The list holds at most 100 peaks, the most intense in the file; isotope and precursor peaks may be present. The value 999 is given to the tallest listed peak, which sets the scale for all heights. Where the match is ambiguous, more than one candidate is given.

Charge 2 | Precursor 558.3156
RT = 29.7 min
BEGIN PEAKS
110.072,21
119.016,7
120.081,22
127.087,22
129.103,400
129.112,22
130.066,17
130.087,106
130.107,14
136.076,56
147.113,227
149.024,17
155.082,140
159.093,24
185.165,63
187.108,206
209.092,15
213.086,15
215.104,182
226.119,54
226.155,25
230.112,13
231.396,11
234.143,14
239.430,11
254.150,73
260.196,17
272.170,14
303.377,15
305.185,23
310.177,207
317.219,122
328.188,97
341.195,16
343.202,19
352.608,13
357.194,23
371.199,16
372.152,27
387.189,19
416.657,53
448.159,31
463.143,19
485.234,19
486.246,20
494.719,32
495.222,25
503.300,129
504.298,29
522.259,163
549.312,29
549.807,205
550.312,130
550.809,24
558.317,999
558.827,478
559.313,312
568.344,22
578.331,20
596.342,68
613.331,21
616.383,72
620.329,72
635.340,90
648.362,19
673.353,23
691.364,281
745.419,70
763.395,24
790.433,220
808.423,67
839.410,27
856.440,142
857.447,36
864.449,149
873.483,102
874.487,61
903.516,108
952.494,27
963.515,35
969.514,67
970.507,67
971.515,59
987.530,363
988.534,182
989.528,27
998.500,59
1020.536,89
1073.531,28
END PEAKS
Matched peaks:
147.113 → y1 +K
260.196 → y2 +I
317.219 → y3 +G
503.300 → y4 +W
616.383 → y5 +I
745.419 → y6 +E
873.483 → y7 +Q
987.530 → y8 +N
371.199 → b3 +KNQ
613.331 → b5 +EI
856.440 → b7 +WG
969.514 → b8 +I
129.103 → y1-18
130.087 → y1-17
226.119 → b2-17
839.410 → b7-17
952.494 → b8-17
549.312 → precursor-18^2
549.807 → precursor-17^2
558.317 → precursor^2
357.194 → internal IWG
372.152 → internal NQE
485.234 → internal NQEI
159.093 → immonium W
504.298 → y4 iso1
550.312 → precursor-17^2 iso1
550.809 → precursor-17^2 iso2
857.447 → b7 iso1
874.487 → y7 iso1
988.534 → y8 iso1
Candidates, best first:
- KNQEIWGIK [99%]
Modifications: none
Elemental formula: C51H82N14O14
Calculated monoisotopic mass: 1114.6135 Da
Cleavages seen: 8 of 8
Source protein: S-phase kinase-associated protein 2 (SKP2, Q13309)
Species: Homo sapiens
Precursor neutral mass: 1114.617 Da
Stretches of unproven order: none

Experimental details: Sample species: Homo sapiens. The proteins were cleaved with trypsin. The technique used to fragment the peptides was HCD.